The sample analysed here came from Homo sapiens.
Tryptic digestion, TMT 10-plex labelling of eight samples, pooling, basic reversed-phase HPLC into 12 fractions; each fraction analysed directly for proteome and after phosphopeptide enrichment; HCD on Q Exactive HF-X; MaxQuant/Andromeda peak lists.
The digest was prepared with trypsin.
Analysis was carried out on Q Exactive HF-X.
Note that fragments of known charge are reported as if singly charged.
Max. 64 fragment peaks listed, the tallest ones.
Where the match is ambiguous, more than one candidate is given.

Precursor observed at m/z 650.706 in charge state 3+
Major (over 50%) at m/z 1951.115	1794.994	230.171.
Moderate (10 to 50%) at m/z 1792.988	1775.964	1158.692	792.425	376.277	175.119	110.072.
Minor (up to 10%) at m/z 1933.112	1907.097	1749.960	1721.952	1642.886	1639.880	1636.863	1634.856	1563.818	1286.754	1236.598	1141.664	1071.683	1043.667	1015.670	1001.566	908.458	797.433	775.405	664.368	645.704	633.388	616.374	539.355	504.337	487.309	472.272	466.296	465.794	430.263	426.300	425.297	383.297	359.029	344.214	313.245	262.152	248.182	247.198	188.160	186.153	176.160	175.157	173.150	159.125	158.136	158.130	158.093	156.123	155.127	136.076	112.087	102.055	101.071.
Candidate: (tmt)-NQTK(tmt)LDQC(cam)QK(tmt) (99%)
PTMs: a TMT 6/10/11-plex tag on the N-terminus, a TMT 6/10/11-plex tag on K4, carbamidomethylation on C8 and a TMT 6/10/11-plex tag on K10
Formula: C74[13C]12H147N20[15N]3O25S
Calculated monoisotopic mass: 1949.0973 Da
Bonds covered: 8 of 9
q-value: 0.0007
Protein match: Microtubule-actin cross-linking factor 1, isoforms 1/2/3/4/5 (MACF1, Q9UPN3)
Organism: Homo sapiens
Residues the ladder does not order: T3-K4
Matched peaks: y1 376.277; y2 504.337; y3 664.368; y4 792.425; b1 344.214; b2 472.272; b4^2 465.794; b5 1043.667; b6 1158.692; b7 1286.754; y2-17 487.309; y4-17 775.405; b6-17 1141.664; a5 1015.670; imm. Q 101.071; intact tag 230.171